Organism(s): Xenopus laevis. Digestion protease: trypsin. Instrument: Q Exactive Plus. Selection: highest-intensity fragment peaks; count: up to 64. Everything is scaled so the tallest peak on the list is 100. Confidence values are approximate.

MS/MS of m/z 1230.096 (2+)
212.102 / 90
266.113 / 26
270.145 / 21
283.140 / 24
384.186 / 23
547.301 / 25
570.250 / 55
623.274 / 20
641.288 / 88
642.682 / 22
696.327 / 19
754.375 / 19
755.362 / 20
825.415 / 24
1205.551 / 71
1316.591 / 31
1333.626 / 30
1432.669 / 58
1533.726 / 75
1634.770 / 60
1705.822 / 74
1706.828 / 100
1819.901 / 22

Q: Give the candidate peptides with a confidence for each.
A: NPATGEALATTVQGEEEDVETAVK
Certainty: 0.99
Alternatives: none

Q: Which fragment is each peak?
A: [(1706.828, "y16 isotope"), (212.102, "b2"), (641.288, "b7"), (1533.726, "y14"), (1705.822, "y16"), (1205.551, "y11"), (1634.770, "y15"), (1432.669, "y13"), (570.250, "b6"), (1316.591, "y12-NH3"), (1333.626, "y12"), (266.113, "b3-NH3"), (547.301, "y5"), (283.140, "b3"), (825.415, "b9"), (384.186, "b4"), (270.145, "int PAT"), (623.274, "b7-H2O"), (754.375, "b8")]

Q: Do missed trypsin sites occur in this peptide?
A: None present.

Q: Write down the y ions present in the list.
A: y5, y11, y12, y13, y14, y15 and y16.

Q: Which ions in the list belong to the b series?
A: b2, b3, b4, b6, b7, b8 and b9.